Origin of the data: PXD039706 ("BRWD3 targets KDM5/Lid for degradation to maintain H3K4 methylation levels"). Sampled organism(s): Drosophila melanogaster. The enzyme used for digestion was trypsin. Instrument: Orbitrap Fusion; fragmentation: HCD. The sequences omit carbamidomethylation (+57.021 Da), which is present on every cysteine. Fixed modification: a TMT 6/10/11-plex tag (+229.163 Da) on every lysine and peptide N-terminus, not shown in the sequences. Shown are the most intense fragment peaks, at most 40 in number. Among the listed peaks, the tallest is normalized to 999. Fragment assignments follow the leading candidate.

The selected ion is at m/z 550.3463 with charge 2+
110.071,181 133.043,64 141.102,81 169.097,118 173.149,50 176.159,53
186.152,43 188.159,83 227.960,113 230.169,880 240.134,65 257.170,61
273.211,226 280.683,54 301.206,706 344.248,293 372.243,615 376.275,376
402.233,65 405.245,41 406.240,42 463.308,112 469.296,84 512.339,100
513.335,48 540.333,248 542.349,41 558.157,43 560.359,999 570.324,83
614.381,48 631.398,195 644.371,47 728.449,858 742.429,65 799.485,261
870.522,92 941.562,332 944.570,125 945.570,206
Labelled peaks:
y1 376.275
y2 463.308
y3 560.359
y4 631.398
y5 728.449
y6 799.485
b1 301.206
b2 372.243
b3 469.296
b4 540.333
y3-H2O 542.349
a1 273.211
a2 344.248
a4 512.339
int(AP-CO) 141.102
int(AP) 169.097
int(APA) 240.134
whole tag 230.169
Ranked matches:
#1 AAPAPSK: 99%
Modified residues: only the fixed ones; Cleavages seen: 6 of 6; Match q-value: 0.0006; Protein's organism: Drosophila melanogaster; Precursor neutral mass: 1098.678 Da; Residues the ladder does not order: none